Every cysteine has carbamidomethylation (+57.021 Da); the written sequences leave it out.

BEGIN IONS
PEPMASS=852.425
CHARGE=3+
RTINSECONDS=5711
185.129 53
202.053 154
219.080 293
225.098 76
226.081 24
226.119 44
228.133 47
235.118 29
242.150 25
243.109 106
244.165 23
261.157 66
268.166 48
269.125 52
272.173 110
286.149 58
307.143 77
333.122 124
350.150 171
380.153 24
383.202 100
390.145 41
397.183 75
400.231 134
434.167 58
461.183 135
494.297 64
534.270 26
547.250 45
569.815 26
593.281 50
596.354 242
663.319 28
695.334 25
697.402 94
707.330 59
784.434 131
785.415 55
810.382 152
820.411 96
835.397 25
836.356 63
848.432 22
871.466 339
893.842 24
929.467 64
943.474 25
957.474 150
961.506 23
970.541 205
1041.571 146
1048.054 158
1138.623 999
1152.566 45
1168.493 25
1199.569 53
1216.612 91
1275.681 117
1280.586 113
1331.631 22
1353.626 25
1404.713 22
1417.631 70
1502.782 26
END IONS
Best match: AM[Oxidation]NQPLNHMNLHPAVSSTPVPQR (99%)
Modified residues: oxidation on M2 | Chemical formula: C108H175N35O33S2 | Calculated monoisotopic mass: 2554.2533 Da | Backbone bonds with an ion: 12 of 22 | Protein: WW domain-containing transcription regulator protein 1 (WWTR1, Q9GZV5) | Location: 158-180 | Precursor neutral mass: 2554.253 Da | Residues whose order the peaks leave open: A1-M2, P5-L11, P19-V20, P21-R23
Annotation:
400.231,y3+
596.354,y5+
697.402,y6+
784.434,y7+
871.466,y8+
970.541,y9+
1041.571,y10+
1138.623,y11+
569.815,y11++
1275.681,y12+
1048.054,y19++
219.080,b2+
333.122,b3+
461.183,b4+
1280.586,b11+
1417.631,b12+
286.149,y2-NH3+
383.202,y3-NH3+
269.125,b3-CH4SO+
397.183,b4-CH4SO+
226.119,internal QP
228.133,internal LN
235.118,internal HP
243.109,internal NQ
268.166,internal PAV
390.145,internal M[Oxidation]NQ
707.330,internal PLNHMN

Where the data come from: This sample is of Homo sapiens origin. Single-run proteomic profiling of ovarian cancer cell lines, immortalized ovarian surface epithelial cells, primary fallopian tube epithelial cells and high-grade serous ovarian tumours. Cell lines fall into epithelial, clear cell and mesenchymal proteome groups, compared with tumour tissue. The digestion used trypsin. Fragmentation method: HCD.